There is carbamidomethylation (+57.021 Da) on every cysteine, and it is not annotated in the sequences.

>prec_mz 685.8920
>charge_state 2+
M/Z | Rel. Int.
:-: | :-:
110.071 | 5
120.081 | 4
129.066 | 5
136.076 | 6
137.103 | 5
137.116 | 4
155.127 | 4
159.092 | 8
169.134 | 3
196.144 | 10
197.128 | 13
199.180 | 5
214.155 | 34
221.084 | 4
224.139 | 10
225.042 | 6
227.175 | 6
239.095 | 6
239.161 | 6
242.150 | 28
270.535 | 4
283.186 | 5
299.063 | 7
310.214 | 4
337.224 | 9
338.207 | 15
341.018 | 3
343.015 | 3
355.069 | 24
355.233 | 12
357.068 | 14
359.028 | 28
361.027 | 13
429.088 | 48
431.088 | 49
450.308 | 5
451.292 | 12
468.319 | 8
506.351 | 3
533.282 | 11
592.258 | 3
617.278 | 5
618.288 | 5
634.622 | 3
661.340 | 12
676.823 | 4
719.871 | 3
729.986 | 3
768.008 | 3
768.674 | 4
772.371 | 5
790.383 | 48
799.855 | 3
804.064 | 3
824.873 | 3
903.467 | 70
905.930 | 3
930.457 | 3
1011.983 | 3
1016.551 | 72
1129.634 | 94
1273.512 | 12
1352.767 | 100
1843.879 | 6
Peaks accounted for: 1129.634 y9 | 1016.551 y8 | 903.467 y7 | 790.383 y6 | 214.155 a2 | 242.150 b2 | 338.207 b3-NH3 | 661.340 y5 | 451.292 b4-NH3 | 355.233 b3 | 533.282 y4 | 224.139 b2-H2O | 337.224 b3-H2O | 468.319 b4 | 227.175 int. II | 136.076 Y immonium | 450.308 b4-H2O | 772.371 y6-H2O | 283.186 y2 | 199.180 int. II-CO | 155.127 y1 | 137.116 y1-H2O
ID: QIILLEQSYQK[Label:13C(6)15N(2)] [0.99]
Molecular formula: C56[13C]6H103N13[15N]2O19; Bonds covered: 8 of 10; Species: Homo sapiens; Neutral mass: 1369.769 Da; Order taken from the database: Q1-I2, S8-Y9

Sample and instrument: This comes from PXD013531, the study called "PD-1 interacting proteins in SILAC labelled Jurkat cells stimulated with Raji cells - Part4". The sample was sourced from Homo sapiens. Sample details: strain: Jurkat T cells with heavy-labelled Raji B cells; material: PD-1-OST affinity-purified complexes from cell lysate; extract: Strep-Tactin affinity purification. Proteins were proteolysed with trypsin. Instrument | Orbitrap Fusion Lumos. Processing: isotope clusters collapsed and converted to charge 1; other peaks left as measured.